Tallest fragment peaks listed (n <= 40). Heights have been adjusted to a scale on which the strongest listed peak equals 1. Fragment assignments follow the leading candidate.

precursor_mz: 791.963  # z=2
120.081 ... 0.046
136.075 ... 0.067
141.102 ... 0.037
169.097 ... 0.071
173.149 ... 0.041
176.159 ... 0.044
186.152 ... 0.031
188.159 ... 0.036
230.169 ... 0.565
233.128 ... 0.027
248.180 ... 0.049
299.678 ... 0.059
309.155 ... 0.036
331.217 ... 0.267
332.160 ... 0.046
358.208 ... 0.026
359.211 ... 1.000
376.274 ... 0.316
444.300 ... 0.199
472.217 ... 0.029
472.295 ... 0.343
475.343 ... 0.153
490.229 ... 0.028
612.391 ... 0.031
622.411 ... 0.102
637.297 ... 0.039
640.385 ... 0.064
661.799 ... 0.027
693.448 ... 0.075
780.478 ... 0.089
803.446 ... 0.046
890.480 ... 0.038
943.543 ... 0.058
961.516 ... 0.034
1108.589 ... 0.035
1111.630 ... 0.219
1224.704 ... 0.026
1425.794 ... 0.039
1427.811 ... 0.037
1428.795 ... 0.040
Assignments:
120.081  F immonium
136.075  Y immonium
141.102  int(PA-CO)
169.097  int(PA)
230.169  intact tag
331.217  a1
332.160  int(PAY)
359.211  b1
376.274  y1
444.300  a2
472.295  b2
475.343  y2
490.229  int(PAYSA)
612.391  a4
622.411  y3
637.297  int(PAYSAF)
640.385  b4
693.448  y4
780.478  y5
803.446  b5
890.480  b6
943.543  y6
961.516  b7
1108.589  b8
1111.630  y8
1224.704  y9
Candidates, best first:
  (tmt)-EIPAYSAFVK(tmt)	0.99
PTMs: a TMT 6/10/11-plex tag on the N-terminus and a TMT 6/10/11-plex tag on K10
Intensity explained: 88%
Bonds covered: 8 of 9
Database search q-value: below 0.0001
Taxon: Mus musculus
Neutral mass: 1581.911 Da
Residues whose order the peaks leave open: P3-A4

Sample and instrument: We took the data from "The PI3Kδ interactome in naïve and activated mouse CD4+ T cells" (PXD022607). Taxonomy: Mus musculus. Experimental condition: material: CD4+ T cell blasts; extract: streptavidin affinity purification; mixed: p110δ-AviTag vs control pull-down, unstimulated vs TCR-stimulated. Digest: trypsin. Acquired on Q Exactive Plus with HCD.